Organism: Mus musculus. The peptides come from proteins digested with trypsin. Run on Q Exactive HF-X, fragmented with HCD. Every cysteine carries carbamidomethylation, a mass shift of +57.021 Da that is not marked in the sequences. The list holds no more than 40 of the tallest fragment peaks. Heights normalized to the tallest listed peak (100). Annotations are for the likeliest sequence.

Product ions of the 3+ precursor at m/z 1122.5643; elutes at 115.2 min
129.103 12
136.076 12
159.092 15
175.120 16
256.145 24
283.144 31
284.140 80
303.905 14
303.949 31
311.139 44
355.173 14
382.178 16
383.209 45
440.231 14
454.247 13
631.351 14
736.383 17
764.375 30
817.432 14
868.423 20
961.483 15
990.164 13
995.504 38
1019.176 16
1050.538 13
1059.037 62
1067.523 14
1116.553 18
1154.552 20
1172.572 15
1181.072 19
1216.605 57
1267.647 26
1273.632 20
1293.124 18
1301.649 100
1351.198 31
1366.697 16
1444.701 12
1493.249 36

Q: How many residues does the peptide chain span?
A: Residue count: 30.

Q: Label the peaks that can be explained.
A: y1+ 175.120, y5+ 631.351, y6+ 817.432, y8+ 1067.523, y9+ 1154.552, y10+ 1267.647, y11+ 1366.697, y19++ 1059.037, y20++ 1116.553, y21++ 1181.072, y22++ 1216.605, y24++ 1301.649, y25++ 1351.198, y27+++ 995.504, y28+++ 1019.176, b2+ 311.139, b3+ 382.178, b6+ 764.375, y19-NH3++ 1050.538, y21-NH3++ 1172.572, y24-NH3++ 1293.124, a2+ 283.144, a6+ 736.383, internal PW-CO 256.145, internal PW 284.140, internal APW 355.173, internal PWV 383.209, internal PWVG 440.231, internal APWV 454.247, imm. Y 136.076, imm. W 159.092

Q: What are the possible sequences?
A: YFAPWVGIAEDPVTGSAHTVLSSYWSQQLR (99%)